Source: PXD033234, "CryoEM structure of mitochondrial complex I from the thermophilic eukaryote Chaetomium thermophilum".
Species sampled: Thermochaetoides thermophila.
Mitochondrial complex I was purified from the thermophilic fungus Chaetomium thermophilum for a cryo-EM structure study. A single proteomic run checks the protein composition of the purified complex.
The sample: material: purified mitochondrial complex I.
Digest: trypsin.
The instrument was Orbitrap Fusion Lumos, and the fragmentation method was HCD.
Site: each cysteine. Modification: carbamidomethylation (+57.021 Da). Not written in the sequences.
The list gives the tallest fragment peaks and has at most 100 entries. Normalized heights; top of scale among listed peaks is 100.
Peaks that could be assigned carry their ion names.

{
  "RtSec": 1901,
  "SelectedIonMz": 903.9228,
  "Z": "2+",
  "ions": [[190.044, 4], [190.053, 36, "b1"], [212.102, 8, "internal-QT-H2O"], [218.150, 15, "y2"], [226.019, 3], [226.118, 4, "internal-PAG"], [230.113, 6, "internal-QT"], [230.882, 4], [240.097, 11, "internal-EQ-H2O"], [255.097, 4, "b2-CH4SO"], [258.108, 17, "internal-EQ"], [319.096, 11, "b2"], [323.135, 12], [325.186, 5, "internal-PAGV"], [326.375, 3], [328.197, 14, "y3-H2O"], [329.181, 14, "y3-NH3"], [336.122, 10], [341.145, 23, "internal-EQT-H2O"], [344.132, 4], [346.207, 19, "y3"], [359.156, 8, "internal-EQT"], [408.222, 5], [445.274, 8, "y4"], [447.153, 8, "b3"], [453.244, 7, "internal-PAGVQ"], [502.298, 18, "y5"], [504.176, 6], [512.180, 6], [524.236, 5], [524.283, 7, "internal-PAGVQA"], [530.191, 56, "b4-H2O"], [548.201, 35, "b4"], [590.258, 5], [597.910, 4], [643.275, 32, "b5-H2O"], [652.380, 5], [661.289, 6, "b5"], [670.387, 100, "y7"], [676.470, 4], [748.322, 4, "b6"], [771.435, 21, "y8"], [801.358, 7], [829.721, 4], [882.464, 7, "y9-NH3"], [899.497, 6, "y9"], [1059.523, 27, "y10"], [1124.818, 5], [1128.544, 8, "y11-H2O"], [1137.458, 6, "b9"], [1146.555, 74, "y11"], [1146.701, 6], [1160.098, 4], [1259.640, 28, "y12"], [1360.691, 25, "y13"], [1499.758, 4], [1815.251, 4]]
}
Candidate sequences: {"(+42.01)-M(+15.99)EQTLSCQTPAGVQAK": 0.99}
PTMs: acetylation on the N-terminus and oxidation on M1
Error: +1.3 ppm
Explained intensity: 85%
Order not shown by the fragments: P10-A11, A15-K16